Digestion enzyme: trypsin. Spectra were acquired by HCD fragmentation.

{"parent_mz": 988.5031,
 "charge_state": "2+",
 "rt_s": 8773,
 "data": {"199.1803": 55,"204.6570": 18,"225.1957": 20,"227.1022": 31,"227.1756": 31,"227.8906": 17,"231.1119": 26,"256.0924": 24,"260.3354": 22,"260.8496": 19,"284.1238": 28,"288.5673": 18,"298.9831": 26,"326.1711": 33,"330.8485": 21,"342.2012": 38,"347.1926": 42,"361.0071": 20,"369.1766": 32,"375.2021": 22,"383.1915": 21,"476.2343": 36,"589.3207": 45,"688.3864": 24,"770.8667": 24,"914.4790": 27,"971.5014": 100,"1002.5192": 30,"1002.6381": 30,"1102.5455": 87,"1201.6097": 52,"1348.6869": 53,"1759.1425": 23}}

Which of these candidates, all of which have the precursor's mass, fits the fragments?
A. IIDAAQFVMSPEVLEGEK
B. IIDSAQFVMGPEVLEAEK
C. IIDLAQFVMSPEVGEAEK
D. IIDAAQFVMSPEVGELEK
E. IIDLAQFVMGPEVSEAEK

B, peptide IIDSAQFVMGPEVLEAEK. Matched b and y fragment ions: 2 for A, 11 for B, 4 for C, 2 for D and 4 for E.

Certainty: 99%
Ions assigned:
347.1926: y3 +AEK
476.2343: y4 +E
589.3207: y5 +L
688.3864: y6 +V
914.4790: y8 +PE
971.5014: y9 +G
1102.5455: y10 +M
1201.6097: y11 +V
1348.6869: y12 +F
227.1756: b2 +II
342.2012: b3 +D
199.1803: a2
227.1022: internal PE
284.1238: internal GPE
326.1711: internal PEV
375.2021: internal QFV
383.1915: internal GPEV